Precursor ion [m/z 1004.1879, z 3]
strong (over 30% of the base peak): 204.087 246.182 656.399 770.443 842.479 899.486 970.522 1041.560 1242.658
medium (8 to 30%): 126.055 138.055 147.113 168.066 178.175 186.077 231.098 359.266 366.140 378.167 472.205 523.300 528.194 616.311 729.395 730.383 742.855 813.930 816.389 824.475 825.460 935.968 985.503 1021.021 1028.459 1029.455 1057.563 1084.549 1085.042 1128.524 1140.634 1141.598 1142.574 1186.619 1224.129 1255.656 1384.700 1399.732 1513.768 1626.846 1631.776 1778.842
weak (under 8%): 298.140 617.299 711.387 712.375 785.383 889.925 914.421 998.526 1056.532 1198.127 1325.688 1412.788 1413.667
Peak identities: {"y1": 147.113, "y2": 246.182, "y3": 359.266, "y6": 656.399, "y7": 770.443, "y9": 970.522, "y10": 1041.560, "y11": 1140.634, "y12": 1255.656, "y13": 1384.700, "y21(2+)": 1056.532, "y22(2+)": 1085.042, "y24(2+)": 1198.127, "b6": 616.311, "b7": 729.395, "b8": 842.479, "b11": 1057.563, "b12": 1186.619, "b15": 1399.732, "b16": 1513.768, "b17": 1626.846, "b7-H2O": 711.387, "b7-NH3": 712.375, "b8-H2O": 824.475, "b8-NH3": 825.460, "internal PEA": 298.140, "internal NIED": 472.205}
Shortlist: {"SFQGPVLIGSAQ[Deamidated]GGVNIEDVAAENPEAIVK": 0.95}
Modifications: deamidation on Q12
Elemental formula: C132H212N34O46
Calculated mass: 3009.5295 Da
Mass error: +4.1 ppm
Matched intensity: 50%
Cleavages seen: 18 of 29
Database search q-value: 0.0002
From protein: Succinate--CoA ligase [ADP-forming] subunit beta, mitochondrial (Sucla2, Q9Z2I9)
Taxon: Mus musculus
Precursor neutral mass: 3009.542 Da
Stretches of unproven order: S1-V6, S10-A11, G13-V15, A22-E23, P25-A27

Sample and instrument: The study develops StrucGP, an algorithm for interpreting site-specific N-glycan structures on intact glycopeptides from tandem mass spectra. Intact glycopeptides from mouse brain, Drosophila cells and a mixture of four standard glycoproteins were analysed, using different combinations of desalting and enrichment columns and exoglycosidase digestions (sialidase, fucosidase, hexosaminidase, galactosidase) to validate the structure assignments. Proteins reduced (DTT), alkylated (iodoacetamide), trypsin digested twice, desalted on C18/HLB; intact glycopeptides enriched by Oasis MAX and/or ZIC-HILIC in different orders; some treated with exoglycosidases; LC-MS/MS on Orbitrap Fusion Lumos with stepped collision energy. Sample details: organism: Mus musculus; material: brain; treatment: sialidase. Digest: trypsin. MS/MS on Orbitrap Fusion Lumos, fragmentation by HCD.